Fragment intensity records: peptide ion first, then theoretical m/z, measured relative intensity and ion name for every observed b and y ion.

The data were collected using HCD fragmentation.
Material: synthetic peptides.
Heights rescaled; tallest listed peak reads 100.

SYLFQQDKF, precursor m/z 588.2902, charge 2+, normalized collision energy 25
166.086=13 y1
251.103=95 b2
294.181=8 y2
364.187=44 b3
406.701=4 y6++
409.208=8 y3
463.243=24 y7++
511.255=7 b4
537.267=15 y4
544.774=6 y8++
639.314=4 b5
665.325=33 y5
767.372=2 b6
812.394=100 y6
925.478=100 y7
1010.494=5 b8
1088.541=1 y8

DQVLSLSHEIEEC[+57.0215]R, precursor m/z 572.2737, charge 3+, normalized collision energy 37
175.119=29 y1
244.093=100 b2
335.150=26 y2
464.192=9 y3
486.714=42 y7++
530.230=30 y8++
586.772=17 y9++
593.235=22 y4
630.288=29 y10++
686.830=20 y11++
706.319=40 y5
835.361=47 y6
972.420=18 y7
1059.452=28 y8
1172.536=8 y9
1259.568=10 y10

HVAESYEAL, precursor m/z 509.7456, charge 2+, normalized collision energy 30
132.102=92 y1
203.139=74 y2
237.135=20 b2
308.172=15 b3
332.182=2 y3
344.158=3 b6++
408.680=9 b7++
437.214=16 b4
444.198=1 b8++
524.246=23 b5
687.310=39 b6
816.352=100 b7
887.389=46 b8

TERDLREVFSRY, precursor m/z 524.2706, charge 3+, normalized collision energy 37
182.081=5 y1
231.098=5 b2
386.209=9 b6++
387.199=7 b3
425.214=7 y3
450.730=4 b7++
478.751=2 y7++
500.265=3 b8++
502.226=82 b4
535.293=100 y8++
572.283=22 y4
573.799=4 b9++
592.807=7 y9++
615.310=3 b5
617.315=4 b10++
671.351=11 y5
800.394=13 y6

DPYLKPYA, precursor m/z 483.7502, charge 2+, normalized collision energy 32
213.087=29 b2
253.118=13 y2
350.171=100 y3
357.695=1 b6++
376.150=24 b3
377.710=2 y6++
426.237=37 y7++
478.266=39 y4
489.234=6 b4
591.350=27 y5
714.382=3 b6
754.413=23 y6
877.445=2 b7

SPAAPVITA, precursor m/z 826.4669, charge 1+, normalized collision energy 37
185.092=29 b2
191.103=13 y2
256.129=100 b3
304.187=9 y3
327.166=43 b4
424.219=15 b5
500.308=10 y5
523.287=12 b6
636.372=2 b7

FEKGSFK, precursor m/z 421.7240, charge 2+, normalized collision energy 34
147.113=55 y1
277.118=18 b2
283.668=5 y5++
294.181=27 y2
348.190=2 y6++
381.213=21 y3
405.213=3 b3
438.235=94 y4
462.235=3 b4
566.330=100 y5
695.372=54 y6

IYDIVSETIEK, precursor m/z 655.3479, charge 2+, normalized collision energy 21
147.113=10 y1
276.155=15 y2
277.155=66 b2
389.239=3 y3
392.182=65 b3
490.287=6 y4
505.266=32 b4
517.274=1 y9++
598.806=8 y10++
604.334=23 b5
619.330=11 y5
691.366=3 b6
706.362=67 y6
805.430=74 y7
820.409=2 b7
918.514=22 y8
1033.541=100 y9
1034.540=23 b9
1196.604=16 y10

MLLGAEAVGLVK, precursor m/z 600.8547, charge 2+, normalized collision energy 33
147.113=7 y1
245.132=100 b2
246.181=9 y2
358.216=9 b3
359.265=4 y3
393.740=1 y8++
415.237=2 b4
416.287=28 y4
478.792=6 y10++
515.355=13 y5
586.392=18 y6
715.435=18 y7
786.472=16 y8
843.493=79 y9
956.578=56 y10
1069.662=5 y11